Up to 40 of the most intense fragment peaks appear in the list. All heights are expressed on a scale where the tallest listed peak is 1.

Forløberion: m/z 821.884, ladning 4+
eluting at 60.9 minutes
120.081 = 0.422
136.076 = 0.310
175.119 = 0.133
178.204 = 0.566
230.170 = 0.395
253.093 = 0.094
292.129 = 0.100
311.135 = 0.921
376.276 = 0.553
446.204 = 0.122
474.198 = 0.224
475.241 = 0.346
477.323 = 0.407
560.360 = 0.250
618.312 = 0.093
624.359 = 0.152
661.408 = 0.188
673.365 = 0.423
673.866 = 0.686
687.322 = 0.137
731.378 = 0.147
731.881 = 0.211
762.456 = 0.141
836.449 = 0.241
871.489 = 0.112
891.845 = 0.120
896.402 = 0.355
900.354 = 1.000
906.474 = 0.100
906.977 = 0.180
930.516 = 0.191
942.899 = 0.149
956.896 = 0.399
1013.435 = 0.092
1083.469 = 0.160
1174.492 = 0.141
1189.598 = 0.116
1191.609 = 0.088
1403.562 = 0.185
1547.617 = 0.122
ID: (tmt)-VEC(cam)YDYDNDGSHDLIGTFQTTM(ox)TK(tmt)
Confidence: 90%
Molecular formula: C135[13C]8H216N32[15N]2O50S2; Calculated mass: 3283.5055 Da; Backbone bonds with an ion: 11 of 23; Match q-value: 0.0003; From protein: Copine-3 (Cpne3, Q8BT60); Protein positions: 212-235; Taxon: Mus musculus; Observed mass: 3283.507 Da; Residues the ladder does not order: V1-C3, Y4-D5, Y6-D7, N8-D9, G10-S11, H12-D13, G16-T21
Marked peaks: Imm-F = 120.081; Imm-Y = 136.076; tag ion = 230.170; HD internal = 253.093; y1 = 376.276; y2 = 477.323; y3-64 = 560.360; b3 = 618.312; y3 = 624.359; y4-64 = 661.408; y5-64 = 762.456; b13-17^2+ = 891.845; b5 = 896.402; b13^2+ = 900.354; b14^2+ = 956.896; b15^2+ = 1013.435; b17-18^2+ = 1083.469; b7 = 1174.492; b9 = 1403.562; b11 = 1547.617

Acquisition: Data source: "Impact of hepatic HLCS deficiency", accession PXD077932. The sample originates from Mus musculus. Conditions of this sample: run type: fraction series; material: liver; genotype: Hlcs floxed; time: 24 h fasted; tmt mix: eGFP-injected control and iCre-injected Hlcs liver knockout; fraction: 14. Protease for the digest: trypsin. Acquisition details: instrument Orbitrap Fusion Lumos, fragmentation HCD.